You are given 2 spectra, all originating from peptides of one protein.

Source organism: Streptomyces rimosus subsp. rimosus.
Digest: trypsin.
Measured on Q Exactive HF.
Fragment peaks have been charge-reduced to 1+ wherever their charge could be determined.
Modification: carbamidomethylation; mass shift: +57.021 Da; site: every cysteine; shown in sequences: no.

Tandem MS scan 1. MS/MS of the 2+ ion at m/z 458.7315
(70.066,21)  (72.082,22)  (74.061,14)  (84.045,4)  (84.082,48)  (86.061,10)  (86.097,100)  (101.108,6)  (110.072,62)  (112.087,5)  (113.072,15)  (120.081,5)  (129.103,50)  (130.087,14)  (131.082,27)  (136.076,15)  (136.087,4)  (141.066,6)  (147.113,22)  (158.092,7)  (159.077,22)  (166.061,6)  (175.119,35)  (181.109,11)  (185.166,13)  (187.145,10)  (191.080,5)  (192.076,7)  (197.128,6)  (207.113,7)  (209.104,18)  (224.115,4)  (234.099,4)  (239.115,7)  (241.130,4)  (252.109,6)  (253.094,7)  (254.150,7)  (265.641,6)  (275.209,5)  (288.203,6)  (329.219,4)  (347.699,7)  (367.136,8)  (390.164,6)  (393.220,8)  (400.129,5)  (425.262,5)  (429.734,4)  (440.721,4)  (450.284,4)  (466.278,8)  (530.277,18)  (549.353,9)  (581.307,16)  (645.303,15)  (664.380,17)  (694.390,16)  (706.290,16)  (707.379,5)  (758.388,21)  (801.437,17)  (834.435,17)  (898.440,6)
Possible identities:
1. GTLDHM[+15.9949]VK | 99%
Fragment ions:
(70.066,21) [?]  (72.082,22) [immonium V]  (74.061,14) [immonium T]  (84.045,4) [?]  (84.082,48) [immonium K-NH3]  (86.061,10) [?]  (86.097,100) [immonium L/I]  (101.108,6) [immonium K]  (110.072,62) [immonium H]  (112.087,5) [?]  (113.072,15) [?]  (120.081,5) [?]  (129.103,50) [y1-H2O]  (130.087,14) [y1-NH3]  (131.082,27) [a2]  (136.076,15) [?]  (136.087,4) [?]  (141.066,6) [b2-H2O]  (147.113,22) [y1]  (158.092,7) [?]  (159.077,22) [b2]  (166.061,6) [?]  (175.119,35) [?]  (181.109,11) [?]  (185.166,13) [?]  (187.145,10) [?]  (191.080,5) [?]  (192.076,7) [?]  (197.128,6) [?]  (207.113,7) [?]  (209.104,18) [?]  (224.115,4) [?]  (234.099,4) [?]  (239.115,7) [?]  (241.130,4) [?]  (252.109,6) [?]  (253.094,7) [?]  (254.150,7) [b3-H2O]  (265.641,6) [y4 2+]  (275.209,5) [?]  (288.203,6) [?]  (329.219,4) [y3-CH4SO]  (347.699,7) [?]  (367.136,8) [?]  (390.164,6) [?]  (393.220,8) [y3]  (400.129,5) [int(DHM[+15.9949])]  (425.262,5) [?]  (429.734,4) [?]  (440.721,4) [?]  (450.284,4) [?]  (466.278,8) [y4-CH4SO]  (530.277,18) [y4]  (549.353,9) [?]  (581.307,16) [y5-CH4SO]  (645.303,15) [y5]  (664.380,17) [?]  (694.390,16) [y6-CH4SO]  (706.290,16) [?]  (707.379,5) [?]  (758.388,21) [y6]  (801.437,17) [?]  (834.435,17) [?]  (898.440,6) [?]

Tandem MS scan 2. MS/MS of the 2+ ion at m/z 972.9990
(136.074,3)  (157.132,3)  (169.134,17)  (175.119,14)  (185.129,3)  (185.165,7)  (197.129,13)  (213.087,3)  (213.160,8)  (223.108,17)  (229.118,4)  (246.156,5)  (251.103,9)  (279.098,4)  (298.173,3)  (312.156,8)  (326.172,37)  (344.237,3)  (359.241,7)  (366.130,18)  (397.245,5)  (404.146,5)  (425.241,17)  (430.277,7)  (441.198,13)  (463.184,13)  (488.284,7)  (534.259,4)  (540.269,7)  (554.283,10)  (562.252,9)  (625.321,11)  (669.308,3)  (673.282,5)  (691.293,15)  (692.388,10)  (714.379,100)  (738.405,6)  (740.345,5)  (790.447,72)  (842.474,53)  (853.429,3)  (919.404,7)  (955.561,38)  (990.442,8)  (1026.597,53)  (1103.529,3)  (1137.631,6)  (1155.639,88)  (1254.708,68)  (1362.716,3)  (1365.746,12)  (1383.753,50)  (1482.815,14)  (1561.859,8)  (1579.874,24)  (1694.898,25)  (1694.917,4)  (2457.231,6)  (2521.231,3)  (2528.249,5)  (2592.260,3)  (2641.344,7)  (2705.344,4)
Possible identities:
1. SYDPVEVEALKPEEIAR | 99%
Fragment ions:
(136.074,3) [immonium Y]  (157.132,3) [?]  (169.134,17) [int(PV-CO)]  (175.119,14) [y1]  (185.129,3) [int(AL)]  (185.165,7) [?]  (197.129,13) [int(PV)]  (213.087,3) [int(DP)]  (213.160,8) [?]  (223.108,17) [a2]  (229.118,4) [int(VE)]  (246.156,5) [y2]  (251.103,9) [b2]  (279.098,4) [int(YD)]  (298.173,3) [?]  (312.156,8) [int(DPV)]  (326.172,37) [int(PVE)]  (344.237,3) [?]  (359.241,7) [y3]  (366.130,18) [b3]  (397.245,5) [?]  (404.146,5) [?]  (425.241,17) [int(PVEV)]  (430.277,7) [?]  (441.198,13) [int(DPVE)]  (463.184,13) [b4]  (488.284,7) [y4]  (534.259,4) [a5]  (540.269,7) [int(PEEIA)]  (554.283,10) [int(PVEVE)]  (562.252,9) [b5]  (625.321,11) [int(PVEVEA)]  (669.308,3) [?]  (673.282,5) [b6-H2O]  (691.293,15) [b6]  (692.388,10) [?]  (714.379,100) [y6]  (738.405,6) [?]  (740.345,5) [?]  (790.447,72) [y14 2+]  (842.474,53) [y7]  (853.429,3) [?]  (919.404,7) [b8]  (955.561,38) [y8]  (990.442,8) [b9]  (1026.597,53) [y9]  (1103.529,3) [b10]  (1137.631,6) [y10-H2O]  (1155.639,88) [y10]  (1254.708,68) [y11]  (1362.716,3) [?]  (1365.746,12) [y12-H2O]  (1383.753,50) [y12]  (1482.815,14) [y13]  (1561.859,8) [y14-H2O]  (1579.874,24) [y14]  (1694.898,25) [y15]  (1694.917,4) [?]  (2457.231,6) [?]  (2521.231,3) [?]  (2528.249,5) [?]  (2592.260,3) [?]  (2641.344,7) [?]  (2705.344,4) [?]

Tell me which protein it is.
Phenylalanine--tRNA ligase alpha subunit (pheS, A0ABY3ZAG5).

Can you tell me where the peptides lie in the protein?
SYDPVEVEALKPEEIAR (7-23), GTLDHMVK (251-258).

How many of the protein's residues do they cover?
The peptides include 25 of the 374 residues of the protein (7%).